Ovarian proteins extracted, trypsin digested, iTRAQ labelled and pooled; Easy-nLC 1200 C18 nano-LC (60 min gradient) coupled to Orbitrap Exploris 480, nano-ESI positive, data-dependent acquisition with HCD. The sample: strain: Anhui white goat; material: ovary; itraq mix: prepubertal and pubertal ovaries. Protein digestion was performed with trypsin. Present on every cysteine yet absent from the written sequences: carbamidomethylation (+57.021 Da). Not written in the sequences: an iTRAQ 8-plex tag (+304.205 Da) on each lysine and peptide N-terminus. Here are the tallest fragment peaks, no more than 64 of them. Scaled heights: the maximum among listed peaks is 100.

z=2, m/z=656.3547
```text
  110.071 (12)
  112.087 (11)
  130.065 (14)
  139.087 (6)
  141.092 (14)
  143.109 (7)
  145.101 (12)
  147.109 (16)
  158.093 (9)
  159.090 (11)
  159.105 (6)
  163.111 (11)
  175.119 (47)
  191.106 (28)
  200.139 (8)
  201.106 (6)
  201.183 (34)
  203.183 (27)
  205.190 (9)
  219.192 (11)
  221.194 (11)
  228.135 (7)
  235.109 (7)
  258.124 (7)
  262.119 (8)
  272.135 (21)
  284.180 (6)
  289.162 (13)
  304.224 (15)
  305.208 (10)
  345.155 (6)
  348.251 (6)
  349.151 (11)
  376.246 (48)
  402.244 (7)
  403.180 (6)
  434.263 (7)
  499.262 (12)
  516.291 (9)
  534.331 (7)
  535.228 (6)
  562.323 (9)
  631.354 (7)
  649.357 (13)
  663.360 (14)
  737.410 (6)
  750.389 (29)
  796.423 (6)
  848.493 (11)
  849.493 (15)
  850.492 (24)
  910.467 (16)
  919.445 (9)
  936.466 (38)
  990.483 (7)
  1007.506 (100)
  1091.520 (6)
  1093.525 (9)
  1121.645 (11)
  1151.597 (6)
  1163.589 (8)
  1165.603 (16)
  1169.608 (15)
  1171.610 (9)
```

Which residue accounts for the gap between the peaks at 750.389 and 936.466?
Observed difference: 186.077. Matching residue: tryptophan (W). Residue mass: 186.079.

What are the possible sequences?
AWSFNINR
Confidence: 99%
Runners-up: none found

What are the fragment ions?
- y1+, 175.119
- y2+, 289.162
- y3+, 402.244
- y4+, 516.291
- y5+, 663.360
- y6+, 750.389
- y7+, 936.466
- b1+, 376.246
- b2+, 562.323
- b3+, 649.357
- b4+, 796.423
- b5+, 910.467
- y1-NH3+, 158.093
- y2-NH3+, 272.135
- y4-NH3+, 499.262
- y7-NH3+, 919.445
- b3-H2O+, 631.354
- a1+, 348.251
- a2+, 534.331
- SFN internal, 349.151
- WSFN internal, 535.228
- R-NH3 immonium, 112.087
- W immonium, 159.090

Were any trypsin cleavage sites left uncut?
The peptide contains none.

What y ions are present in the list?
y1, y2, y3, y4, y5, y6 and y7.

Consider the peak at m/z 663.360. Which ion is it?
The ion y5+ gives the peak at m/z 663.360; it corresponds to the last 5 residues (FNINR), charge 1+.

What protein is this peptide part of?
NAD kinase 2, mitochondrial (NADK2, A0A452EC30), residues 340 to 347; it is shared, with other genes numbering 1.